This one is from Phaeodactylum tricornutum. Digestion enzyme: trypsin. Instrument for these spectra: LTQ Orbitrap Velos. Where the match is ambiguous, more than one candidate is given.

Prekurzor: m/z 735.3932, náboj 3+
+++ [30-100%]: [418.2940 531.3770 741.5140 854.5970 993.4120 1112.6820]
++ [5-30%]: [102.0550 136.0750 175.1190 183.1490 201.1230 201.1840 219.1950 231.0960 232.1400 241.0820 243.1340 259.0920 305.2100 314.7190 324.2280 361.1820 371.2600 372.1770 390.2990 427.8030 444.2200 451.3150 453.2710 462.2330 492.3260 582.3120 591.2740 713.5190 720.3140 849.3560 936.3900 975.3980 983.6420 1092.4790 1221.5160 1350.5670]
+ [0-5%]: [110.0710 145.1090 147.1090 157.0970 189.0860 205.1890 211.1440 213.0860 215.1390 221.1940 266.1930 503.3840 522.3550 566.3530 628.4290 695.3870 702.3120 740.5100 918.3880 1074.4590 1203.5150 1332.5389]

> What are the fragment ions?
Imm-E = 102.0550 | internal VG = 157.0970 | y1 = 175.1190 | internal LP-CO = 183.1490 | internal LP = 211.1440 | internal ET-H2O = 213.0860 | internal LE-CO = 215.1390 | internal ET = 231.0960 | y2 = 232.1400 | internal EE-H2O = 241.0820 | internal LE = 243.1340 | internal EE = 259.0920 | tag ion = 305.2100 | internal LPL = 324.2280 | y3 = 361.1820 | internal LEE = 372.1770 | a1 = 390.2990 | b1 = 418.2940 | y4-H2O = 444.2200 | internal PLLE = 453.2710 | y4 = 462.2330 | a2 = 503.3840 | b2 = 531.3770 | internal PLLEE = 582.3120 | y5 = 591.2740 | b3 = 628.4290 | y6-H2O = 702.3120 | a4 = 713.5190 | y6 = 720.3140 | b4 = 741.5140 | y7 = 849.3560 | b5 = 854.5970 | y8-H2O = 918.3880 | y8 = 936.3900 | y9-H2O = 975.3980 | b6 = 983.6420 | y9 = 993.4120 | y10-H2O = 1074.4590 | y10 = 1092.4790 | b7 = 1112.6820 | y11-H2O = 1203.5150 | y11 = 1221.5160 | y12-H2O = 1332.5389 | y12 = 1350.5670

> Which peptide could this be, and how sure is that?
(itraq8)-ILPLLEEVGSEEETEGR, high

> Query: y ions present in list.
y1, y2, y3, y4, y5, y6, y7, y8, y9, y10, y11 and y12.

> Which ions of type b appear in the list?
b1, b2, b3, b4, b5, b6 and b7.

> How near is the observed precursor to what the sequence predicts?
With a calculated m/z of 735.3915, the error comes to +2.3 ppm.

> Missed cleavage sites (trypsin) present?
No, none.